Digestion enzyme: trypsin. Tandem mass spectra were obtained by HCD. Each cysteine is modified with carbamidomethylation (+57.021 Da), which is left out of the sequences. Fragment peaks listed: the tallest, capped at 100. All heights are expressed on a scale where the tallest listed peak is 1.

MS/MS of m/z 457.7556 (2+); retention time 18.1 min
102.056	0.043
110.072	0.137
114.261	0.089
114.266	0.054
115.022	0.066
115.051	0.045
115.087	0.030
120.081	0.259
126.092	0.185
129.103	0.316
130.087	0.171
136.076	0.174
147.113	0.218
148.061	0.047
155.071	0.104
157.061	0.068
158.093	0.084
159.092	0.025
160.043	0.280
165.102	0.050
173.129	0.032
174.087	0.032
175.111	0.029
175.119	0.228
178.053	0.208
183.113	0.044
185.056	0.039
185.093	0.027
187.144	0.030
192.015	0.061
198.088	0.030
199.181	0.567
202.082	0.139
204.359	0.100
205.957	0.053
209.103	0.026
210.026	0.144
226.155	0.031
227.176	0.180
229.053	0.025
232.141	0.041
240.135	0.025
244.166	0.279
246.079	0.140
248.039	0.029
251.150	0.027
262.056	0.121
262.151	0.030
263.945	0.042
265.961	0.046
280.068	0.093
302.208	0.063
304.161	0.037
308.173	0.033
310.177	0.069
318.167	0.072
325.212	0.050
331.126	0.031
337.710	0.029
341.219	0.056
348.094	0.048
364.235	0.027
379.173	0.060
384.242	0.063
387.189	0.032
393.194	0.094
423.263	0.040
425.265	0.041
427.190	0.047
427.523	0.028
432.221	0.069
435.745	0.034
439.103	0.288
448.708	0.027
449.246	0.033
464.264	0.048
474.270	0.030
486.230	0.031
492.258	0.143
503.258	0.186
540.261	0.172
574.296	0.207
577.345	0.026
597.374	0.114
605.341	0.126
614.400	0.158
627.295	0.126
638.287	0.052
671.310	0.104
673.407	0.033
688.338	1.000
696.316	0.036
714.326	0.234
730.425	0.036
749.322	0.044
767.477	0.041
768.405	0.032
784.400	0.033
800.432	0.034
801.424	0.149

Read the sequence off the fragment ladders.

A neutral mass of 913.497 Da follows from the precursor at m/z 457.7556 with charge 2+.

y series from the C-terminal end, starting value H2O + H+ (19.018):
y1 175.119: +156.101 = R
y2 304.161: +129.042 = E
y3 432.221: +128.060 = Q
y4 503.258: +71.037 = A
y5 574.296: +71.038 = A
y6 688.338: +114.042 = N
y7 801.424: +113.086 = L/I
From the end of the y ladder to the whole peptide (MH+): 113.08 = L/I

b ions, from the N-terminus, starting at a proton (1.007):
b2 227.176: +226.169 = maybe L/I + L/I
b3 341.219: +114.043 = N

The peptide in the match is LLNAAQER, at 913.498 Da by calculation. The masses do not tell L from I, so that choice is not read from the ladders.

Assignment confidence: 99%
Fragment matches:
102.056 imm(E)
158.093 y1-NH3
175.119 y1
199.181 a2
227.176 b2
304.161 y2
341.219 b3
432.221 y3
449.246 prec-NH3(2+)
486.230 y4-NH3
503.258 y4
574.296 y5
671.310 y6-NH3
688.338 y6
784.400 y7-NH3
801.424 y7